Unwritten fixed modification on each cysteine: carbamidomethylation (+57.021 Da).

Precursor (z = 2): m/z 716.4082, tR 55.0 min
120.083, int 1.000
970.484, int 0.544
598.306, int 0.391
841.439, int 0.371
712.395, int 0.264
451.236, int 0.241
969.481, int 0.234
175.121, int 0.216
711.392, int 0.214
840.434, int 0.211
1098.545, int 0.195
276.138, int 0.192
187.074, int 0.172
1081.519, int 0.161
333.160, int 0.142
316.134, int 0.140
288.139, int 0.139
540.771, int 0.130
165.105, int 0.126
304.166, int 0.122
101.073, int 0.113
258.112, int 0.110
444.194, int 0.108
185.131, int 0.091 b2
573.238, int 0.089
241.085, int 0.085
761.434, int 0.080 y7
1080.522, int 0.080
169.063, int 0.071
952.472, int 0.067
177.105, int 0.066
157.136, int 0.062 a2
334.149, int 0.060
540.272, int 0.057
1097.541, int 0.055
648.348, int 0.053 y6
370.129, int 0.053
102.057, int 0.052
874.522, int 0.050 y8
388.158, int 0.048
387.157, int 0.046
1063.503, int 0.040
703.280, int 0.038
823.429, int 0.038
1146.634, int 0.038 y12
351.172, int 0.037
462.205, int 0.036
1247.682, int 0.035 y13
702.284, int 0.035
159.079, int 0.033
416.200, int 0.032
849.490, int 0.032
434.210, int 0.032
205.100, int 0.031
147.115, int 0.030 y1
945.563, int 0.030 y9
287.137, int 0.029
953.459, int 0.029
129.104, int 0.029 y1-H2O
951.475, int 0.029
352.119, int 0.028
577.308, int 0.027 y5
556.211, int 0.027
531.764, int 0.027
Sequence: LATGGSAILAMDALK - probable, 90%
Formula: C62H110N16O20S | Calculated monoisotopic mass: 1430.7803 Da | Matched intensity: 7% | Backbone bonds with an ion: 8 of 14 | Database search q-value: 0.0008 | Protein match: Uracil phosphoribosyltransferase (upp, A0A2X0SG18) | Position in protein: 136-150 | Measured neutral mass: 1430.802 Da | Termini: one end was not made by the enzyme

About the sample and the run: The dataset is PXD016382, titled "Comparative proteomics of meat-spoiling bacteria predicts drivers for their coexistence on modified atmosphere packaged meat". Protease for the digest: trypsin. Recorded with HCD fragmentation (instrument: Q Exactive HF-X).